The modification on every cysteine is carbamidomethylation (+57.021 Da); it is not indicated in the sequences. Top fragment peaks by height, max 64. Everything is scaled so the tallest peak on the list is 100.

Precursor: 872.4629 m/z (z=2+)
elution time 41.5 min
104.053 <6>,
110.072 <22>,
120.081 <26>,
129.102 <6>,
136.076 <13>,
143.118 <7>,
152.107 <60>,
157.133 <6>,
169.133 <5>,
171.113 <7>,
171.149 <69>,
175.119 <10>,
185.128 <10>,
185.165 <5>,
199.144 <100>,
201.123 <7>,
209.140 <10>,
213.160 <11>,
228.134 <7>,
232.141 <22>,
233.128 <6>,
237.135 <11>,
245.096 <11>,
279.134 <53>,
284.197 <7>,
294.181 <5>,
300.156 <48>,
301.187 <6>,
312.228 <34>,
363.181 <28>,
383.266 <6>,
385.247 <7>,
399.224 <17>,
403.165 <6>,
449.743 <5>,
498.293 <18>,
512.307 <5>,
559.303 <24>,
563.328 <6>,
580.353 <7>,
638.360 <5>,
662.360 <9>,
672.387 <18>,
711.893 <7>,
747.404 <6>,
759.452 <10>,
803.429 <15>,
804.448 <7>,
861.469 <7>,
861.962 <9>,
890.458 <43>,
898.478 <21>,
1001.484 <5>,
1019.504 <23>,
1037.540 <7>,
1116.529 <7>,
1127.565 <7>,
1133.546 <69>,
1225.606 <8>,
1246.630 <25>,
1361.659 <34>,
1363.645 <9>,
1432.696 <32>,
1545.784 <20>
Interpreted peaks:
175.119 → y1
232.141 → y2
363.181 → y3
559.303 → y4
672.387 → y5
803.429 → y6
890.458 → y7
1019.504 → y8
1133.546 → y9
1246.630 → y10
1361.659 → y11
1432.696 → y12
1545.784 → y13
199.144 → b2
312.228 → b3
383.266 → b4
498.293 → b5
1001.484 → y8-18
1116.529 → y9-17
171.149 → a2
157.133 → internal LA-28
185.128 → internal LA
185.165 → internal VL-28
213.160 → internal VL
228.134 → internal IN
284.197 → internal VLA
300.156 → internal LAD
399.224 → internal VLAD
104.053 → immonium M
Peptide call: VVLADINESMLK(+68.03)MGR 0.99
Chemical formula: C75H130N20O23S2
Precursor error: +3.1 ppm
Share of listed intensity explained: 64%
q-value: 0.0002
Order not shown by the fragments: none

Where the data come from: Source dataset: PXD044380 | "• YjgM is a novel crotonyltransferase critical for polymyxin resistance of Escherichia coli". The sample was prepared from Escherichia coli. The study asks whether lysine crotonylation occurs in Escherichia coli and how the crotonyltransferase YjgM affects polymyxin resistance through crotonylation of PmrA. Crotonylated peptides were enriched from whole-cell protein digests and analysed by LC-MS/MS. Only one wild-type run is deposited here. Conditions of this sample: material: whole-cell protein; genotype: wild type; extract: crotonyl-lysine peptide enrichment. Proteolysis was carried out with trypsin. The spectra come from Q Exactive, and fragmentation was by HCD.